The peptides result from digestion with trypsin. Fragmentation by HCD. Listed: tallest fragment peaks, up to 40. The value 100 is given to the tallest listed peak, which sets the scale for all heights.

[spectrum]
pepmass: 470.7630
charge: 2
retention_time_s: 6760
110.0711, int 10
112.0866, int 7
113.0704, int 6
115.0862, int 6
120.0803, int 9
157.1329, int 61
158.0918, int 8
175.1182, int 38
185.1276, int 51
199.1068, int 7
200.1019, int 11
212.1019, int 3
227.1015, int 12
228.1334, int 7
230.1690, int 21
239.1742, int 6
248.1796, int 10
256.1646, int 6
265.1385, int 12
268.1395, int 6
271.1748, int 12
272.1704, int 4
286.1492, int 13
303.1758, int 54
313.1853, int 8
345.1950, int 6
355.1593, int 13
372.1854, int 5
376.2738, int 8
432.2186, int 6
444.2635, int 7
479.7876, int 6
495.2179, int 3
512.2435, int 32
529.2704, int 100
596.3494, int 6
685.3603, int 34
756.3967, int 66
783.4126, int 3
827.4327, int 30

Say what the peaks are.
529.27 is y4, 756.40 is y7, 157.13 is a2, 303.18 is y2, 185.13 is b2, 175.12 is y1, 685.36 is y6, 512.24 is y4-17, 827.43 is y8, 286.15 is y2-17, 355.16 is internal-PEQ, 265.14 is y4^2, 227.10 is internal-PE, 200.10 is internal-AAG, 313.19 is b4, 158.09 is y1-17, 112.09 is immonium R-17, 228.13 is internal-AGV, 199.11 is internal-PE-28, 256.16 is b3, 432.22 is y3

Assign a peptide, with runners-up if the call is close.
{"LAAGVPEQR": "very strong, 99%"}

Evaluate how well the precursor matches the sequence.
Error in ppm: -2.5 (calculated m/z 470.7642).

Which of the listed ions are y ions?
y1, y2, y3, y4, y6, y7 and y8.

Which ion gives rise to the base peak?
m/z: 529.2704 | Ion: y4 | Description: the last 4 residues (PEQR), charge 1+

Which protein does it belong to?
Uncharacterized protein (CHLRE_03g200950v5, A8IXN7), residues 39 to 47.